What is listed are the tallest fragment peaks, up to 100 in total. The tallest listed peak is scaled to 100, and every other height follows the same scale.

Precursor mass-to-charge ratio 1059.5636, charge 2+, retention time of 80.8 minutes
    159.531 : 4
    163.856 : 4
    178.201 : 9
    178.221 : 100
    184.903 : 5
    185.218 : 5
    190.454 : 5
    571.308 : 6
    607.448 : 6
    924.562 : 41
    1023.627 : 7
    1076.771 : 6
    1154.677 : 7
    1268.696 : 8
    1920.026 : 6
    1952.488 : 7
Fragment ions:
mz,ion
924.562,y(8)
1023.627,y(9) +V
1154.677,y(10) +M
1268.696,y(11) +N
Potential peptides:
1. IMESFK[GG]NMVPQQALVIR: 90%
PTMs: a diglycine remnant of ubiquitin on K6
Chemical formula: C93H156N26O26S2
Calculated monoisotopic mass: 2117.1126 Da
Error: +0.0 ppm
Bonds covered: 4 of 16
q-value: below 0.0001
Neutral mass: 2117.113 Da
Stretches of unproven order: I1-K6, P10-R17

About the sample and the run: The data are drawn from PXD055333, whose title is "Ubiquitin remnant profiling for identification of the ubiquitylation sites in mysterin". Origin (species): Homo sapiens. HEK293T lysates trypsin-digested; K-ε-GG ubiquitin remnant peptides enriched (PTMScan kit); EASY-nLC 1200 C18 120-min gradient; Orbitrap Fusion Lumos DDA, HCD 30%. Sample conditions: strain: HEK293T; material: cells; genotype: mysterin wild type overexpression; extract: K-ε-GG ubiquitin remnant peptide enrichment. Digestion of the proteins employed trypsin. Instrument: Orbitrap Fusion Lumos (fragmentation by HCD).